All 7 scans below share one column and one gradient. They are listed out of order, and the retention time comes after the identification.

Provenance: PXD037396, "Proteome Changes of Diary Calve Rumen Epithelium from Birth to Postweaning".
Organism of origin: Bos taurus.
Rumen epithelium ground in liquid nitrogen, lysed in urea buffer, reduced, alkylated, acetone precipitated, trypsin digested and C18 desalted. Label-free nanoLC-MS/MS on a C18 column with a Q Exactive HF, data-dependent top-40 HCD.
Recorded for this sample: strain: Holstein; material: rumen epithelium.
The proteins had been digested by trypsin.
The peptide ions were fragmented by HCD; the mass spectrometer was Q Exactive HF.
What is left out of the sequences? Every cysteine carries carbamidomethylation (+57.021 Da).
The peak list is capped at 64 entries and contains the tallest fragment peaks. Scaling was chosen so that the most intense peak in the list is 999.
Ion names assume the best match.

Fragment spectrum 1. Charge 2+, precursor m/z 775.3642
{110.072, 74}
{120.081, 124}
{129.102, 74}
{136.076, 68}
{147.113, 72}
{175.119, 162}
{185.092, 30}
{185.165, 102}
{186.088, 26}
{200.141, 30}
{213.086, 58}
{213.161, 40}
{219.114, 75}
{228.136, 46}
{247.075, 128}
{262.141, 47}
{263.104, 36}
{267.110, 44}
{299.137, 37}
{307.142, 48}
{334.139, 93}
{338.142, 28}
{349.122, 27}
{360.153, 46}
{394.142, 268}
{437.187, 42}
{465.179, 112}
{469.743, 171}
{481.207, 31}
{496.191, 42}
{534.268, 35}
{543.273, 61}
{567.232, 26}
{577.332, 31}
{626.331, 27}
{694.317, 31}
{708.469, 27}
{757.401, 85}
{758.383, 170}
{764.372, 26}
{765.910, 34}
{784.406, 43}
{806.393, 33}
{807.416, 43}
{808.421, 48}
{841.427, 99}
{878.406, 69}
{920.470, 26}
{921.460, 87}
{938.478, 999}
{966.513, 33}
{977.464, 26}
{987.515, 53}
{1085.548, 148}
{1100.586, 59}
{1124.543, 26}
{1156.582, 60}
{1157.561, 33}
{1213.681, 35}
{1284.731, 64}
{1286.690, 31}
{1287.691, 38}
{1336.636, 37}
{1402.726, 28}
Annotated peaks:
  938.478 y9+
  394.142 b3+
  469.743 y9++
  175.119 y1+
  1085.548 y10+
  247.075 b2+
  120.081 immonium F
  465.179 b4+
  841.427 y8+
  334.139 int. DFA
  921.460 y9-NH3+
  219.114 int. FA
  110.072 immonium H
  543.273 y10++
  1156.582 y11+
  360.153 int. SANS
  784.406 y7+
  437.187 a4+
  263.104 int. DF
  534.268 y10-H2O++
  481.207 int. DFAF
  626.331 y5+
  186.088 int. AN
  920.470 y9-H2O+
Top hit: MDFAFPGSANSLHR (0.99)
Retention time: 39.7 min

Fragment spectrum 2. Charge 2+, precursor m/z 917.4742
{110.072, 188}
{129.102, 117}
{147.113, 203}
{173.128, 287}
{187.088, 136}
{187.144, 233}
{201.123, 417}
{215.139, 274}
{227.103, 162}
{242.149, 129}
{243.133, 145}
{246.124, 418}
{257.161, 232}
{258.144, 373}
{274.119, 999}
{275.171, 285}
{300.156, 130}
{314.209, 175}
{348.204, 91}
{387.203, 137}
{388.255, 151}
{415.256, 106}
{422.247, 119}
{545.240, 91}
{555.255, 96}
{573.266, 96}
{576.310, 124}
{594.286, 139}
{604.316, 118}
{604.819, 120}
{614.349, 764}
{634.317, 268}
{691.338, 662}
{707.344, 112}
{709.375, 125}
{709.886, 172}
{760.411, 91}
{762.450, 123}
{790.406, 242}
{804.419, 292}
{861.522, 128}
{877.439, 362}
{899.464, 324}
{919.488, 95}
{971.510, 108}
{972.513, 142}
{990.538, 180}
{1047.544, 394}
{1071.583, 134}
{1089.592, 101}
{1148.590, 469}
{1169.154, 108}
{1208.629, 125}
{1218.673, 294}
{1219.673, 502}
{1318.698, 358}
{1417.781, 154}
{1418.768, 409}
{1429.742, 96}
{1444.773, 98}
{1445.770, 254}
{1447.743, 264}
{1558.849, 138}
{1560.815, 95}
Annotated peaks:
  274.119 b2+
  691.338 y6+
  1148.590 y11+
  246.124 a2+
  201.123 int. LS
  1047.544 y10+
  258.144 y2-NH3+
  877.439 y8+
  1318.698 y13+
  173.128 int. LS-CO
  275.171 y2+
  215.139 int. LT
  634.317 y5+
  1447.743 y14+
  790.406 y7+
  187.144 int. LT-CO
  257.161 y2-H2O+
  147.113 y1+
  243.133 int. IE
  972.513 y9-H2O+
  387.203 b3+
  300.156 int. IEG
  129.102 y1-H2O+
  573.266 b5+
  1429.742 y14-H2O+
  555.255 b5-H2O+
  1560.815 y15+
Top hit: SWIEGLTGLSVGPDFQK (0.99)
Retention time: 54.0 min

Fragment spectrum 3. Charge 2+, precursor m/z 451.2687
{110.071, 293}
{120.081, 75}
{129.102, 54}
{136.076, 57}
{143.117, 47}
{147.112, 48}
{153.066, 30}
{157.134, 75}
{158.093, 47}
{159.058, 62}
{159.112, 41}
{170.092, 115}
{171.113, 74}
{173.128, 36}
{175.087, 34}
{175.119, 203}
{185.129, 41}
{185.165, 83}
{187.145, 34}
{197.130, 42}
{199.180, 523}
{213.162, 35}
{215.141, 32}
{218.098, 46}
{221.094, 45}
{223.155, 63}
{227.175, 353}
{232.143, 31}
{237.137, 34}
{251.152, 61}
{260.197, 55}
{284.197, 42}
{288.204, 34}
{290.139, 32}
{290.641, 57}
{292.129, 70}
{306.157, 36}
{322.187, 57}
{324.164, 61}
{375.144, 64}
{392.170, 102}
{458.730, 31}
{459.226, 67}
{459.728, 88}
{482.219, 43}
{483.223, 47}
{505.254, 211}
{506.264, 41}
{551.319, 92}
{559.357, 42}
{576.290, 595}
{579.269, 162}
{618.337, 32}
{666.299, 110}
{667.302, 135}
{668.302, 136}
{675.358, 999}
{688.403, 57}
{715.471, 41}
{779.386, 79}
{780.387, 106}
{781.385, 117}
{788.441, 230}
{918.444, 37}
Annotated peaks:
  675.358 y6+
  576.290 y5+
  199.180 a2+
  227.175 b2+
  788.441 y7+
  505.254 y4+
  175.119 y1+
  392.170 y3+
  157.134 int. AL-CO
  171.113 int. VA
  375.144 y3-NH3+
  143.117 int. VA-CO
  158.093 y1-NH3+
  284.197 int. LVA
  185.129 int. AL
  232.143 y2+
Top hit: ILVALCGR (0.95); LLVALCGR (0.05)
Probably co-isolated: NMSVHLSPCFR [z=3] - y2+ 322.187, y3+ 482.219, y4+ 579.269, y5+ 666.299, y6+ 779.386
Retention time: 30.6 min

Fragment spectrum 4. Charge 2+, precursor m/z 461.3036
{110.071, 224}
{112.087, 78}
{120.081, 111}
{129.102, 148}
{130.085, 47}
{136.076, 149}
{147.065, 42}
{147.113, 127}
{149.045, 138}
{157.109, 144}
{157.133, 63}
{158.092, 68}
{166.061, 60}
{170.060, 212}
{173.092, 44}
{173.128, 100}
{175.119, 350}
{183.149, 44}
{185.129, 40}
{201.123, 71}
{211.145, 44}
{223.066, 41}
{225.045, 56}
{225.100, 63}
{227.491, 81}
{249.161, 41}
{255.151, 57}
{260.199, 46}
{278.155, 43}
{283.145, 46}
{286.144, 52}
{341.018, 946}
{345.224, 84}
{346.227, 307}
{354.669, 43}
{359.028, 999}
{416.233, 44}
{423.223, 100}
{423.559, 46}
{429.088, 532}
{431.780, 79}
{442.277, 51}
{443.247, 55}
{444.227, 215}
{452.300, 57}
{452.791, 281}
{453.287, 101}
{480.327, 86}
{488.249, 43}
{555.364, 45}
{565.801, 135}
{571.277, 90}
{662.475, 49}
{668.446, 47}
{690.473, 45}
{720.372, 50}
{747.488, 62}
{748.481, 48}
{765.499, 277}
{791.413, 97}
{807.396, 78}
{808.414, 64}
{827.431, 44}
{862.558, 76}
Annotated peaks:
  175.119 y1+
  452.791 precursor-NH3++
  765.499 y7+
  157.109 y1-H2O+
  480.327 b4+
  345.224 y3+
  112.087 immonium R-NH3
  158.092 y1-NH3+
  747.488 b7+
  452.300 precursor-H2O++
  442.277 y4+
  662.475 a6+
  668.446 y6+
  555.364 y5+
  690.473 b6+
Top hit: RPILPIGR (0.99)
Retention time: 24.2 min

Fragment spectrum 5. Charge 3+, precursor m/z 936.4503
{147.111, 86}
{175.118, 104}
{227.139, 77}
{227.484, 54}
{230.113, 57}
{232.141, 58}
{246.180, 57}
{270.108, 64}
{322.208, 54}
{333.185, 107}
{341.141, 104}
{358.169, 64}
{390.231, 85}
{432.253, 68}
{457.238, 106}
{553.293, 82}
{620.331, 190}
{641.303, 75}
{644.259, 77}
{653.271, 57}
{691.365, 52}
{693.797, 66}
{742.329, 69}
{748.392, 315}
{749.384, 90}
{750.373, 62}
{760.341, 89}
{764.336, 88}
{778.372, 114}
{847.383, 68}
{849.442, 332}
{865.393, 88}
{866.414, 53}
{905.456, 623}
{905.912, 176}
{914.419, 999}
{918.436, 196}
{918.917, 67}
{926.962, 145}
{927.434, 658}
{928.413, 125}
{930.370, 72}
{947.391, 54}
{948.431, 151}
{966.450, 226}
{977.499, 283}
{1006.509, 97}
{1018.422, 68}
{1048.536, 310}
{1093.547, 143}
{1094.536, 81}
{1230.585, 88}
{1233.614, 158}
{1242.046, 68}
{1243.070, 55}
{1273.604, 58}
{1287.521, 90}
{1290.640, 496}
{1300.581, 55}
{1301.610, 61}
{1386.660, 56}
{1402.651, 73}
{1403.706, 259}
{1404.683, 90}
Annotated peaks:
  1290.640 y14+
  849.442 y9+
  748.392 y8+
  1048.536 y11+
  977.499 y10+
  1403.706 y15+
  620.331 y6+
  1233.614 y13+
  333.185 y3+
  457.238 b4+
  175.118 y1+
  341.141 b3-NH3+
  1287.521 b12-H2O+
  930.370 b8-NH3+
  432.253 y4+
  1018.422 b9+
  358.169 b3+
  232.141 y2+
  1273.604 y14-NH3+
  230.113 b2+
  947.391 b8+
  691.365 y7+
Top hit: QTQVSNCEAGETVLGGQAQTGASTVTGR (0.99)
Retention time: 29.6 min

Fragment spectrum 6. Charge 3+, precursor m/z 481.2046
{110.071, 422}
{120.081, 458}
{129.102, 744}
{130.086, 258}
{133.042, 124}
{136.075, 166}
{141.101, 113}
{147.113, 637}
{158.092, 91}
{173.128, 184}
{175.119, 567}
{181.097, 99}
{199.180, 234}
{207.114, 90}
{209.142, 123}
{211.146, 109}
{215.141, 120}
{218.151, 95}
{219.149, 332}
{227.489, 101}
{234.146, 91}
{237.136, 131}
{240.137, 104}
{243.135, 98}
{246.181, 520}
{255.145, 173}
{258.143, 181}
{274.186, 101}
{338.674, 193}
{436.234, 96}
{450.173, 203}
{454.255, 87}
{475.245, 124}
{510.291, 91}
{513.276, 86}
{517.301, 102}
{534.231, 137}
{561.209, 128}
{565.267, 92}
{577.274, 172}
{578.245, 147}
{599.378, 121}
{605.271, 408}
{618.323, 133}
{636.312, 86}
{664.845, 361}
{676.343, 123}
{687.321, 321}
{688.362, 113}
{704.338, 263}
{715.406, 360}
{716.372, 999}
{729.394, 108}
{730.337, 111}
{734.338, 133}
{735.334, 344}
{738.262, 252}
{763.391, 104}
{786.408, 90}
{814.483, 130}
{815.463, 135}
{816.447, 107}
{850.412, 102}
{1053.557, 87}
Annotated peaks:
  175.119 y1+
  120.081 immonium F
  605.271 b5+
  687.321 b6-NH3+
  704.338 b6+
  738.262 y5+
  450.173 y3+
  577.274 a5+
  578.245 y4+
  534.231 b4+
  561.209 y4-NH3+
  133.042 immonium C(cam)
  676.343 a6+
  158.092 y1-NH3+
Top hit: FDRDAVCQCDR (0.99)
Retention time: 12.4 min

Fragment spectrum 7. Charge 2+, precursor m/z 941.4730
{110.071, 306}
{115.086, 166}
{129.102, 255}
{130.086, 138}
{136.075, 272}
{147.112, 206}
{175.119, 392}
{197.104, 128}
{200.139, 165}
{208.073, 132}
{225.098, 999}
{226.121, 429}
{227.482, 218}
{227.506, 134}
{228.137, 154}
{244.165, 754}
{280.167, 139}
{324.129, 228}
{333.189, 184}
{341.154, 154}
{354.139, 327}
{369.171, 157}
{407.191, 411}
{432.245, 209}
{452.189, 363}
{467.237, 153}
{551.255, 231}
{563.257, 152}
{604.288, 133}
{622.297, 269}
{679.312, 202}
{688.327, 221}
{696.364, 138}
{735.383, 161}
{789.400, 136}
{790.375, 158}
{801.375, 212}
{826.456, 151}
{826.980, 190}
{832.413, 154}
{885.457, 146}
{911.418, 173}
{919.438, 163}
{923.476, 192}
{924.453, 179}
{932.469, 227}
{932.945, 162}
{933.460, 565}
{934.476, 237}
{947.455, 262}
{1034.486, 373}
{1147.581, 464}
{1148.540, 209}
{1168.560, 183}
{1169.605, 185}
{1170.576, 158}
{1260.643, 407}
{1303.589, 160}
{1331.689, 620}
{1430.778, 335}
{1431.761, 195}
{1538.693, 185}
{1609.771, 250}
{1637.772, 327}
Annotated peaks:
  1331.689 y12+
  1147.581 y10+
  1260.643 y11+
  175.119 y1+
  1034.486 y9+
  452.189 b4+
  1430.778 y13+
  110.071 immonium H
  622.297 b6+
  947.455 y8+
  551.255 b5+
  324.129 b3+
  932.469 precursor-H2O++
  735.383 b7+
  604.288 b6-H2O+
Top hit: EGHQVALLSGEMVVEQR (0.99)
Retention time: 37.2 min